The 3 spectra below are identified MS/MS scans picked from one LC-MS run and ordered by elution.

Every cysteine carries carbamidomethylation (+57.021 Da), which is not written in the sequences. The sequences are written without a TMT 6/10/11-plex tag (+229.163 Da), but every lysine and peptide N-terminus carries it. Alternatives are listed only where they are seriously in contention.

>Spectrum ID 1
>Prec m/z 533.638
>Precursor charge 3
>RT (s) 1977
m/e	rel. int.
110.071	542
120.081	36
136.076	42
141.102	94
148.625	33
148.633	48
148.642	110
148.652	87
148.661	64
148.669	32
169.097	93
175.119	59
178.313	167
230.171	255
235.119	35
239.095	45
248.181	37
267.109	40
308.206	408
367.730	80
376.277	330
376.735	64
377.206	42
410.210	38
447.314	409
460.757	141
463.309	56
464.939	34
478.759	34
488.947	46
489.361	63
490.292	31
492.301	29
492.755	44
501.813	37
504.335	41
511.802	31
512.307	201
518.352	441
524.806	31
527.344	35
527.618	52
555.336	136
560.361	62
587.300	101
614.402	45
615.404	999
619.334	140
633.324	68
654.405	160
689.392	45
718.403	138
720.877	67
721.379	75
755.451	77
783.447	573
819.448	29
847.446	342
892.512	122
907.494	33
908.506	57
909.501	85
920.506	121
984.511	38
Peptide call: M(ox)LEVEHPAAK [99%]
Mods: oxidation on M1
Peak assignments: 615.404 (y4), 783.447 (b5-64), 110.071 (H immonium), 518.352 (y3), 447.314 (y2), 308.206 (y4^2), 847.446 (b5), 376.277 (y1), 230.171 (tag ion), 512.307 (p-64^3), 654.405 (b4-64), 619.334 (b3), 718.403 (b4), 555.336 (b3-64), 920.506 (b6-64), 141.102 (int PA-28), 169.097 (int PA), 376.735 (y5^2), 492.755 (b6^2), 377.206 (b1), 267.109 (int EH), 984.511 (b6), 235.119 (int HP), 490.292 (b2), 819.448 (a5)

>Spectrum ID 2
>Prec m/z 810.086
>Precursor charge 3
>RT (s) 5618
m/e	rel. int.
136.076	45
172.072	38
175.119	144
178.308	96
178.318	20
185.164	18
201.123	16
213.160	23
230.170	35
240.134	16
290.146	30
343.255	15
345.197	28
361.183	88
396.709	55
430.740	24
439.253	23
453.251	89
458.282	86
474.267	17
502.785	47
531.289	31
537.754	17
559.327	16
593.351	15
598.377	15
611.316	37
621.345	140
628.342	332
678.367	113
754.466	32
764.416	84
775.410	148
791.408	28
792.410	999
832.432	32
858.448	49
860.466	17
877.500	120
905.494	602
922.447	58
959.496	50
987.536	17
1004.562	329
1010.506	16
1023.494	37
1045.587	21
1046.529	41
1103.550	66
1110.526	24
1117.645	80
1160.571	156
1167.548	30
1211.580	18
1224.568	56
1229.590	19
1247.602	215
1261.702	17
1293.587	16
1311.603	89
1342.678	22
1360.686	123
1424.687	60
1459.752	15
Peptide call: DLYGNIVLSGGSTM(ox)FPGIADR [99%]
Mods: oxidation on M14
Species: Arabidopsis thaliana
Peak assignments: 792.410 (b5), 905.494 (b6), 628.342 (y6), 1004.562 (b7), 1247.602 (y13-64), 1160.571 (y12-64), 775.410 (y7), 175.119 (y1), 621.345 (b3), 1360.686 (y14-64), 877.500 (a6), 678.367 (b4), 1311.603 (y13), 361.183 (y3), 458.282 (b2), 764.416 (a5), 1117.645 (b8), 1103.550 (y11-64), 1424.687 (y14), 922.447 (y8), 1224.568 (y12), 959.496 (y9-64), 858.448 (y8-64), 136.076 (Y immonium), 1046.529 (y10-64), 172.072 (int GN), 1023.494 (y9), 611.316 (y6-17), 230.170 (tag ion), 531.289 (y5), 290.146 (y2), 1167.548 (y11), 345.197 (b1), 1110.526 (y10), 213.160 (int IV), 185.164 (int IV-28), 987.536 (b7-17), 1261.702 (b10), 474.267 (y4), 1293.587 (y13-18), 201.123 (int LS), 1459.752 (y15-64), 593.351 (a3)

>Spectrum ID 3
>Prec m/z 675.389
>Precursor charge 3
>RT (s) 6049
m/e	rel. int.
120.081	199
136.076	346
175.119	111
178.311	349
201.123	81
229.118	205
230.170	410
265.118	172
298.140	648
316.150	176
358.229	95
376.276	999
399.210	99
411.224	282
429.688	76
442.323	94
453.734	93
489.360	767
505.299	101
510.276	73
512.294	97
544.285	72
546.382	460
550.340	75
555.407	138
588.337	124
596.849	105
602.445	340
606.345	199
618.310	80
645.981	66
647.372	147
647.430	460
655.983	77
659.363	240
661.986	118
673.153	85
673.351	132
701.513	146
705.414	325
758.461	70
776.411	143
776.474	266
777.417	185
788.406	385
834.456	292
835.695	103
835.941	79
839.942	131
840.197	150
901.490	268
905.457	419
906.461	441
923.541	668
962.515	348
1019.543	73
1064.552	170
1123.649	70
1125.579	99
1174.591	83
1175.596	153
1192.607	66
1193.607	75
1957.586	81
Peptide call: QFAAEEISSMVLIK [99%]
Mods: only the fixed ones
Peak assignments: 376.276 (y1), 489.360 (y2), 906.461 (b6+i), 905.457 (b6), 230.170 (tag ion), 602.445 (y3), 120.081 (F immonium), 647.372 (b4), 701.513 (y4), 776.411 (b5), 505.299 (b2), 358.229 (b1), 1174.591 (b9-18), 1193.607 (b9+i), 1192.607 (b9)

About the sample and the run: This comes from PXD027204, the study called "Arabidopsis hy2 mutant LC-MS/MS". The biological source of the sample is Arabidopsis thaliana. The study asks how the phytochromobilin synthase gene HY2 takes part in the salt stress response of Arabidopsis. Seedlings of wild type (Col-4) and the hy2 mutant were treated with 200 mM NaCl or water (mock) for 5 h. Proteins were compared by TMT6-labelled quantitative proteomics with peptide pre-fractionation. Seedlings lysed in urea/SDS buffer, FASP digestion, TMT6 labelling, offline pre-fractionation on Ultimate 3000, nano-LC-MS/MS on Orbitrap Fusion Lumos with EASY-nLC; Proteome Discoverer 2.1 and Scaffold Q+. Sample conditions: strain: Col-4; material: seedlings; genotype: wild type; medium: half-strength Murashige and Skoog, 1% sucrose, agar; fraction: 5. Digestion: trypsin. Mass spectrometer Orbitrap Fusion Lumos, fragmentation HCD.